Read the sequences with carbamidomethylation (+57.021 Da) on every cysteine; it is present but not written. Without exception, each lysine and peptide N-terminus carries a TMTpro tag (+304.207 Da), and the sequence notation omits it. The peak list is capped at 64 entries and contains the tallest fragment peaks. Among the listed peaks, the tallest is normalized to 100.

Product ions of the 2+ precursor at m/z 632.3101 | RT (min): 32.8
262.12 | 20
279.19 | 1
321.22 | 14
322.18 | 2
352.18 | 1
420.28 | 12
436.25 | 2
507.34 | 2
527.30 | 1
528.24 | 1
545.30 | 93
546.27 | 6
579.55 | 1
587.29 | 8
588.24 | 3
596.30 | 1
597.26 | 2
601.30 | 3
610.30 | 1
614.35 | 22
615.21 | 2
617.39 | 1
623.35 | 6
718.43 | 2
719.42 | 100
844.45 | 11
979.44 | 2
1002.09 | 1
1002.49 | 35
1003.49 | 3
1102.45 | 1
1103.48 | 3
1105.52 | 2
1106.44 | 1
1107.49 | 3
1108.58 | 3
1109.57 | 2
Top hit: DSPDPADSR 99%
Modified residues: only the fixed ones | Molecular formula: C45[13C]7H83N13[15N]2O21 | Error: -0.6 ppm | Intensity explained: 80% | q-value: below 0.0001 | Protein: Putative DNA-binding protein (KY5_4436, A0A291QD93) | Protein positions: 269-277 | Protein's organism: Streptomyces formicae | Measured neutral mass: 1262.606 Da | Order not shown by the fragments: P3-D4, P5-D7, S8-R9
What each peak is:
262.12 y2
420.28 b1
507.34 b2
527.30 y5-H2O
545.30 y5
546.27 y5 isotope
587.29 b3-NH3
588.24 b3-NH3 isotope
623.35 precursor-H2O++
719.42 b4
844.45 y8
1002.49 b7
1003.49 b7 isotope

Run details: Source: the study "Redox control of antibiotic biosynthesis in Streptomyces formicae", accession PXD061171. organism=Streptomyces formicae. Conditions of this sample: material: whole-cell biomass; medium: SFM agar; time: 5 days growth. Enzyme used for proteolysis: trypsin. Data were collected with CID fragmentation on Orbitrap Eclipse. Fragment masses are of low resolution, good to about 0.5 m/z.